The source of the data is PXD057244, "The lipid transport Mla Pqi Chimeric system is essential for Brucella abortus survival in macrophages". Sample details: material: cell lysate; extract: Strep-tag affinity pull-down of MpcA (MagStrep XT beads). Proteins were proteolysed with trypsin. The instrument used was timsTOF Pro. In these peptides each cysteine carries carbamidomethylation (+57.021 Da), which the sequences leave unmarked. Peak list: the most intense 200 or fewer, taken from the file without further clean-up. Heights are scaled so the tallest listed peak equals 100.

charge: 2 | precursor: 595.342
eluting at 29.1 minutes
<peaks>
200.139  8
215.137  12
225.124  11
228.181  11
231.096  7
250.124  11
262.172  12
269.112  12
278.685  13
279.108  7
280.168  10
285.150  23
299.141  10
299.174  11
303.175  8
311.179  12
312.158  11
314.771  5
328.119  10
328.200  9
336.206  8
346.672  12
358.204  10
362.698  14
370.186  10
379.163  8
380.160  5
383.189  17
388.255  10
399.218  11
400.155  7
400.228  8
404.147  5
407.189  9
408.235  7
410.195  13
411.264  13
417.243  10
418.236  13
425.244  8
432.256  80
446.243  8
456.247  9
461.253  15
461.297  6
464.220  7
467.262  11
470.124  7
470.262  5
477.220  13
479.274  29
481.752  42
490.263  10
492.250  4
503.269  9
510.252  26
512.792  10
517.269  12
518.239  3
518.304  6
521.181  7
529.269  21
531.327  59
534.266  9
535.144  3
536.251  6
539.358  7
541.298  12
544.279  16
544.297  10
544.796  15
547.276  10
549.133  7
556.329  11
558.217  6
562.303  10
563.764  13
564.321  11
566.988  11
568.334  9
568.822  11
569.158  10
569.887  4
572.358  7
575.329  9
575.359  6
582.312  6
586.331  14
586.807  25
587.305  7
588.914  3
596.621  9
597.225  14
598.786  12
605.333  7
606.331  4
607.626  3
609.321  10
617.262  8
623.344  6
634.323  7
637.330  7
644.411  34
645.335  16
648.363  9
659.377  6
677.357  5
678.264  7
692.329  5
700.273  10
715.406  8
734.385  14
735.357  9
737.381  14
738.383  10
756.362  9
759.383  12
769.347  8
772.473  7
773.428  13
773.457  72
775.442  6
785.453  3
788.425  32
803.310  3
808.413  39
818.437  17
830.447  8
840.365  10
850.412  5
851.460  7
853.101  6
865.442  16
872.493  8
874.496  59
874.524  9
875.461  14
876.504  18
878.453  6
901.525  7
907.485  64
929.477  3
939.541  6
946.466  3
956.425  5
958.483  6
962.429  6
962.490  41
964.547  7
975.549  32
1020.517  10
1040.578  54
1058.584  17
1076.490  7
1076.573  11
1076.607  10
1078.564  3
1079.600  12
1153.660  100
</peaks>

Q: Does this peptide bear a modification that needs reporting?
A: No modification to report.

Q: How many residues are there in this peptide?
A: 11 residues in total.

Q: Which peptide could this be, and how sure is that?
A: LTTTEIVAVSR
Estimated confidence: confident, 99%

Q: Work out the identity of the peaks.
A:
b(2)	215.137
b(4)-H2O	399.218
b(4)	417.243
y(4)	432.256
y(9)-H2O++	479.274
y(5)	531.327
prec-H2O++	586.331
y(6)	644.411
y(7)	773.457
y(8)	874.496
y(9)	975.549
y(10)-H2O	1058.584
y(10)	1076.607

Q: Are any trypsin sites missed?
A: Missed cleavages: none.

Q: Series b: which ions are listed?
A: b2 and b4.